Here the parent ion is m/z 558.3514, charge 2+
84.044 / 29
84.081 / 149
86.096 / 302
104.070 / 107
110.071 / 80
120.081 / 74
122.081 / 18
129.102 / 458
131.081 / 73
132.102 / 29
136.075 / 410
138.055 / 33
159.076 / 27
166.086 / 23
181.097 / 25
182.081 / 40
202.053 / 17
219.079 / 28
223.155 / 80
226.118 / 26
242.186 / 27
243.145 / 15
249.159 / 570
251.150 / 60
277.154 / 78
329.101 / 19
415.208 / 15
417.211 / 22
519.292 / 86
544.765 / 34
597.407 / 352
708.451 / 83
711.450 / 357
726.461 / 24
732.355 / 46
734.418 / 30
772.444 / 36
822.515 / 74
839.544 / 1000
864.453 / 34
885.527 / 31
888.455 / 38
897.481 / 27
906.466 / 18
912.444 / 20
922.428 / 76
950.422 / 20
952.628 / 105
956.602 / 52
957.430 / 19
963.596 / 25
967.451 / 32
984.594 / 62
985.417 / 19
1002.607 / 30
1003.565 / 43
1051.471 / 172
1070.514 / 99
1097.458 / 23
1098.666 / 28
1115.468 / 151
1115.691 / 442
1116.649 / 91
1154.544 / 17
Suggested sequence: YIKNPRIVL (very strong, 99%)
PTMs: none
Chemical formula: C53H90N14O12
Error: +1.8 ppm
Explained intensity: 63%
Bond coverage: 7 of 8
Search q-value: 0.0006
Source protein: T-complex protein 1 subunit gamma (CCT3, P49368)
Location: 232-240
Organism: Homo sapiens
Measured neutral mass: 1114.688 Da
Residues whose order the peaks leave open: P5-R6
Peak identities: [(84.08, "immonium K-NH3"), (86.10, "immonium L/I"), (132.10, "y1"), (136.08, "immonium Y"), (242.19, "internal IK"), (243.15, "internal KN"), (249.16, "a2"), (277.15, "b2"), (519.29, "b4"), (597.41, "y5"), (711.45, "y6"), (772.44, "b6"), (822.52, "y7-NH3"), (839.54, "y7"), (885.53, "b7"), (952.63, "y8"), (956.60, "a8"), (984.59, "b8"), (1115.69, "prec")]

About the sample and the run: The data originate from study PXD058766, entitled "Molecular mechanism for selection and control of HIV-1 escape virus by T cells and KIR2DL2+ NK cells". Species listed for the study: Homo sapiens and Human immunodeficiency virus 1. Experimental condition: strain: CD4.221-C*12:02; material: B lymphoblastoid cells; treatment: HIV-1 NL4-3 infection; genotype: virus wild type; time: 3 days post infection; extract: HLA class I peptides (W6/32 immunoprecipitation); fraction: odd fraction pool. Enzyme field: none; sample not digested. Measured on Q Exactive HF.